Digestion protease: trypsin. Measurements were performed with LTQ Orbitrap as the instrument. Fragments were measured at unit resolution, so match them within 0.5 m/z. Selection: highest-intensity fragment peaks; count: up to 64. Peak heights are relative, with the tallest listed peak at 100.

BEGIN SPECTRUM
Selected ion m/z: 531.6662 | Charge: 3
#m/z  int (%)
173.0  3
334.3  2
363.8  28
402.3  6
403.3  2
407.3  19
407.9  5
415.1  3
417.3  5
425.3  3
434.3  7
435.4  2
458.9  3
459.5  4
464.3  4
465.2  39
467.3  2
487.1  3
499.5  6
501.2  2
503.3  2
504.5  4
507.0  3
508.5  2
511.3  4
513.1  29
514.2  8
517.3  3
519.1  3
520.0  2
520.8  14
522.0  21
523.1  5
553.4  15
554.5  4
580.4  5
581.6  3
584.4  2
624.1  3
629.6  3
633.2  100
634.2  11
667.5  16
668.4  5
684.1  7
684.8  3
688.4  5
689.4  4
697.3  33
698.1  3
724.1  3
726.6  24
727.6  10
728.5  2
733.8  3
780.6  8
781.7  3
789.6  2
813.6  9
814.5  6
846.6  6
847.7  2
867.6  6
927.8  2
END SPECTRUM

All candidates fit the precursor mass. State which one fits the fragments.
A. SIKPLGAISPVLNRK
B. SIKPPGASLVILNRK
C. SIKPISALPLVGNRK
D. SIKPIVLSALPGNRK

A: SIKPLGAISPVLNRK. A count of matched b and y ions gives 17 for A, 8 for B, 6 for C and 6 for D.

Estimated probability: 99%
Assignments:
y3	417.3
y5	629.6
y6	726.6
y6++	363.8
y7	813.6
y7++	407.3
y9++	499.5
y11++	584.4
y12++	633.2
y13++	697.3
y13+++	465.2
b7	667.5
b7++	334.3
b8	780.6
b9	867.6
b9++	434.3
b14++	724.1
b7 isotope	668.4
y6 isotope	727.6
b8 isotope	781.7
y7 isotope	814.5